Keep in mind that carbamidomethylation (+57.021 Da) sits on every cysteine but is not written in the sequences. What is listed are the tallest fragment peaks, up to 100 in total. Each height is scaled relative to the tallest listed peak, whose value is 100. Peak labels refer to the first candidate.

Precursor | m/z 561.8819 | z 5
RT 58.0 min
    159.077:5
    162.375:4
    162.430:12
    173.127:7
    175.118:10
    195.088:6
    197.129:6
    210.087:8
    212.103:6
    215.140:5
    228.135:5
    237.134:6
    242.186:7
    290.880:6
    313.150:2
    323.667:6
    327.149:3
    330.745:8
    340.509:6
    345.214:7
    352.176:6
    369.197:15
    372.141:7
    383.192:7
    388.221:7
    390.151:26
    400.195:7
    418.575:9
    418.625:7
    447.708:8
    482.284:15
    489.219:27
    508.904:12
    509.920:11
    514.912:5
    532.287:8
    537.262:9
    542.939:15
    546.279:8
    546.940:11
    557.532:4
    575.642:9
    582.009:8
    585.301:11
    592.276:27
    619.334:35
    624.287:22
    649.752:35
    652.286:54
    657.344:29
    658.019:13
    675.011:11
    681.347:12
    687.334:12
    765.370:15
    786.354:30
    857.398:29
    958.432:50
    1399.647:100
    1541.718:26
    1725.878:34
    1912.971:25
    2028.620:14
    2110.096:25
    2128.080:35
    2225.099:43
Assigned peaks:
345.21: y3
592.28: y5
786.35: y7
857.40: y8
958.43: y9
1399.65: y13
509.92: y14+++
585.30: y16+++
390.15: b3
489.22: b4
652.29: b5
765.37: b6
383.19: b6++
447.71: b7++
372.14: b3-H2O
624.29: a5
400.20: HVY internal
Best match: DHHVYLEGTLLKPNMVTAGHSCPTK
P(correct): 99%
Other contenders: none found
Mods: only the fixed ones; Chemical formula: C122H193N35O37S2; Monoisotopic mass: 2804.3738 Da; Explained intensity: 42%; Observed mass: 2804.373 Da; Stretches of unproven order: D1-H3, G8-T9, P13-V16, G19-H20, S21-C22, P23-K25

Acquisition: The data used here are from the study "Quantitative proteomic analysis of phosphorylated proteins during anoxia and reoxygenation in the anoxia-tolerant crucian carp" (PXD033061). Origin (species): Carassius carassius. Experimental condition: material: brain; extract: phosphopeptides (TiO2 enrichment). Proteins were proteolysed with trypsin. Mass spectrometer used: Q Exactive.